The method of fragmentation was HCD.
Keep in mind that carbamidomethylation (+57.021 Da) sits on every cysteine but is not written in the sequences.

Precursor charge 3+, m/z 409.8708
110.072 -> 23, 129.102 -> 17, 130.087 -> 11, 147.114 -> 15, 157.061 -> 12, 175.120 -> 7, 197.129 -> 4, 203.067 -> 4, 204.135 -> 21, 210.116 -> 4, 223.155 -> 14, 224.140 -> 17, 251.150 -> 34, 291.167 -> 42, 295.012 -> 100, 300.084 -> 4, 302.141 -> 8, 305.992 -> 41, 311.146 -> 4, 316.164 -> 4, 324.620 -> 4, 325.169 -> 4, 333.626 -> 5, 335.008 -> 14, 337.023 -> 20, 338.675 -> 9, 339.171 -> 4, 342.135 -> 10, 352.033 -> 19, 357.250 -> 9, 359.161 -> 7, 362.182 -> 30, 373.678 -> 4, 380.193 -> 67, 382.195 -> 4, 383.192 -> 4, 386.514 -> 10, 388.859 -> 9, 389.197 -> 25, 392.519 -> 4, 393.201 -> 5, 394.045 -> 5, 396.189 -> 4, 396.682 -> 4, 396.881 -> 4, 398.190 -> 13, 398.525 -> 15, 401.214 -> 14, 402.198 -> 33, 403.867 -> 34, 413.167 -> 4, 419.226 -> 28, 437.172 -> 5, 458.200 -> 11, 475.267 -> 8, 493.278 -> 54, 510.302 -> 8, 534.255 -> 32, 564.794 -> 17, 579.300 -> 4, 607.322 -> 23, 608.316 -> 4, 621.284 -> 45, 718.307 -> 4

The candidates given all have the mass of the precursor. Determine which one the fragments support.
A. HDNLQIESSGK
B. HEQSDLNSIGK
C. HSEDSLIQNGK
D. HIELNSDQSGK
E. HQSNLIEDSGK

Final answer: D, HIELNSDQSGK. The number of matched b and y ions is 3 for A, 2 for B, 2 for C, 12 for D and 3 for E.

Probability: 0.99
Peak assignments: 110.072 = Imm-H, 129.102 = y1-H2O, 130.087 = y1-NH3, 147.114 = y1, 203.067 = int SD, 204.135 = y2, 210.116 = y4^2+, 223.155 = a2, 251.150 = b2, 291.167 = y3, 302.141 = y6-H2O^2+, 311.146 = y6^2+, 338.675 = b6-H2O^2+, 339.171 = b6-NH3^2+, 359.161 = y7-H2O^2+, 362.182 = b3-H2O, 380.193 = b3, 396.189 = b7-H2O^2+, 396.682 = b7-NH3^2+, 401.214 = y4-H2O, 402.198 = y4-NH3, 403.867 = p-H2O^3+, 419.226 = y4, 475.267 = b4-H2O, 493.278 = b4, 534.255 = y5, 607.322 = b5, 621.284 = y6, 718.307 = y7-NH3